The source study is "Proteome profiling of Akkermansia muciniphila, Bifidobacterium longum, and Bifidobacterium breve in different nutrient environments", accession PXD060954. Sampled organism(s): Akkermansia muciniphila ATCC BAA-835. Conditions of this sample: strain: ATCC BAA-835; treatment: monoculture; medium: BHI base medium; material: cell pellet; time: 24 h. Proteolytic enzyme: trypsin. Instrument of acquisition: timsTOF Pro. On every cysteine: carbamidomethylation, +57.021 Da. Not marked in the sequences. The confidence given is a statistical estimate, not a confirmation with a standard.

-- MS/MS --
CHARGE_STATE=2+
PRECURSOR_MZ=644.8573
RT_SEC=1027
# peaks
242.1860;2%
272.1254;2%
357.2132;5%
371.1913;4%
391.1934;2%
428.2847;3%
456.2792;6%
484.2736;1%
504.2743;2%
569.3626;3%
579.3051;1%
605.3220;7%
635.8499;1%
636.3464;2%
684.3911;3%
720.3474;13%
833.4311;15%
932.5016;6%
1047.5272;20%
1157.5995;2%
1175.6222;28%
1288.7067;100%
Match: IKDVLDTLTDR
Conf.: 0.99
Modified residues: none | Chemical formula: C55H97N15O20 | Calculated monoisotopic mass: 1287.7034 Da | Cleavages seen: 8 of 10 | Precursor neutral mass: 1287.700 Da | Residues whose order the peaks leave open: T9-R11
Assignments:
242.1860	b2
357.2132	b3
391.1934	y3
428.2847	a4
456.2792	b4
504.2743	y4
569.3626	b5
579.3051	y10-H2O 2+
605.3220	y5
635.8499	precursor-H2O 2+
636.3464	precursor-NH3 2+
684.3911	b6
720.3474	y6
833.4311	y7
932.5016	y8
1047.5272	y9
1157.5995	y10-H2O
1175.6222	y10
1288.7067	precursor